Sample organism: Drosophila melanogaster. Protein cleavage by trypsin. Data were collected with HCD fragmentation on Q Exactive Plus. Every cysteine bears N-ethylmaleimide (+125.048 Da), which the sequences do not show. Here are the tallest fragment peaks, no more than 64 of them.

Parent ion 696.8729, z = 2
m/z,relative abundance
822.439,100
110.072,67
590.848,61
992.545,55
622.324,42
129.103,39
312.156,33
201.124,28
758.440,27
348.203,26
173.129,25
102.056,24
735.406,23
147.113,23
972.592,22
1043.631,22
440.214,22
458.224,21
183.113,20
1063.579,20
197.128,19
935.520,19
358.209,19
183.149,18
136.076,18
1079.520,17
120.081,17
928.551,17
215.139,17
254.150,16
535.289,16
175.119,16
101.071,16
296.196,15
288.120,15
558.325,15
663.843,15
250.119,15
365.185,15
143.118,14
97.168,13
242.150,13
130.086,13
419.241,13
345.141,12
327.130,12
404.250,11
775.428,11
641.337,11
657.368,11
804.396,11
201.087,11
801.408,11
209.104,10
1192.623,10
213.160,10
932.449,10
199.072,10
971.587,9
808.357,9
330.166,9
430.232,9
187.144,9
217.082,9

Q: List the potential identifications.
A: LSEAGISISGLM[Oxidation]AK (confidence 99%)

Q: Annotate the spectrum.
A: {"102.056": "imm. E", "129.103": "y1-18", "130.086": "y1-17", "147.113": "y1", "173.129": "a2", "183.113": "b2-18", "201.124": "b2", "242.150": "int. AGI", "288.120": "int. SEA", "312.156": "b3-18", "330.166": "b3", "345.141": "int. SEAG", "365.185": "y3", "430.232": "a5", "440.214": "b5-18", "458.224": "b5", "535.289": "y5", "558.325": "y6-64", "622.324": "y6", "735.406": "y7", "758.440": "y8-64", "822.439": "y8", "928.551": "y10-64", "935.520": "y9", "992.545": "y10", "1063.579": "y11", "1192.623": "y12"}

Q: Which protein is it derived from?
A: RE10805p (CG7627-RA, B3DN70), residues 440 to 453; number of other genes with the same peptide: 2.

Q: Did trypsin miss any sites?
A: Zero.

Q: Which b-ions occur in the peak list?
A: b2, b3 and b5.

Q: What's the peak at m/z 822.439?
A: Peak m/z 822.439 -> y8: the last 8 residues (SISGLMAK), charge 1+.